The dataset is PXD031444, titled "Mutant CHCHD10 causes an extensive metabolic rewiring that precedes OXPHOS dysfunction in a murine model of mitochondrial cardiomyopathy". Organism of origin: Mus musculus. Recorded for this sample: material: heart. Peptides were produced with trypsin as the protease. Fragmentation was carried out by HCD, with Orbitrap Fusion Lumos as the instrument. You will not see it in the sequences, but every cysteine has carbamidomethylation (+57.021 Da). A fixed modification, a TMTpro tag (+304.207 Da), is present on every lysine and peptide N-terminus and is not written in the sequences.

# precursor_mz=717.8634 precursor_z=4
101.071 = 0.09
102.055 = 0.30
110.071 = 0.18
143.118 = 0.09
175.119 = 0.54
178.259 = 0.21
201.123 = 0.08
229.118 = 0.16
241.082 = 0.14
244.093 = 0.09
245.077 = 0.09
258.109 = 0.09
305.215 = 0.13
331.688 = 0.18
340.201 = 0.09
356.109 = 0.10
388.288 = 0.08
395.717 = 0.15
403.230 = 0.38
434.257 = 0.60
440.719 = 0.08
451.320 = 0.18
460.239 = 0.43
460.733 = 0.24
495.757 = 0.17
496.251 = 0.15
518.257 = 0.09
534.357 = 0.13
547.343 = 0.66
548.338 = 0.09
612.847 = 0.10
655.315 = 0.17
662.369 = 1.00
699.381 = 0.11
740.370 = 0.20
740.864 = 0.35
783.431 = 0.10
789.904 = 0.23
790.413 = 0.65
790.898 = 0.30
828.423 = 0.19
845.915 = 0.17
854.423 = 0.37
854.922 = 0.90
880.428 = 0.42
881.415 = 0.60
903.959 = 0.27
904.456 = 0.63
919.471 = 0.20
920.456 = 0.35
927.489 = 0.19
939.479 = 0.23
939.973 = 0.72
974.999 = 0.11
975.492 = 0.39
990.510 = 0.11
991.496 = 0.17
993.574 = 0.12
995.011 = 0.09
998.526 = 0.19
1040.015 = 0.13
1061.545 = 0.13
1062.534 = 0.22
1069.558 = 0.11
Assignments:
ion	m/z
y_1 +R	175.12
y_3 +LD	403.23
y_4 +D	518.26
y_5 +H	655.32
y_7 +PQ	880.43
y_7^2	440.72
y_12^2	740.86
y_14^2 +EV	854.92
y_15^2 +V	904.46
y_16^2 +A	939.97
y_17^2 +A	975.49
y_18^2 +E	1040.02
b_1 +E	434.26
b_2 +I	547.34
b_3 +D	662.37
b_5 +QE	919.47
b_6 +A	990.51
b_7 +A	1061.55
b_15^2	995.01
y_14-H2O^2	845.92
int(ID-CO)	201.12
int(ID)	229.12
int(DQ)	244.09
int(QE)	258.11
immonium Q	101.07
immonium E	102.06
immonium H	110.07
cleaved tag	305.22
Match: EIDQEAAVEVSQ(deam)LRDPQHDLDR
Confidence: 0.45
Could also be: EIDQEAAVEVSQLRDPQ(deam)HDLDR (0.10); EIDQEAAVEVSQLRDPQHDLDR as its M+1 isotope (0.05); EIDQ(deam)EAAVEVSQLRDPQHDLDR (0.05)
Observed mass: 2867.424 Da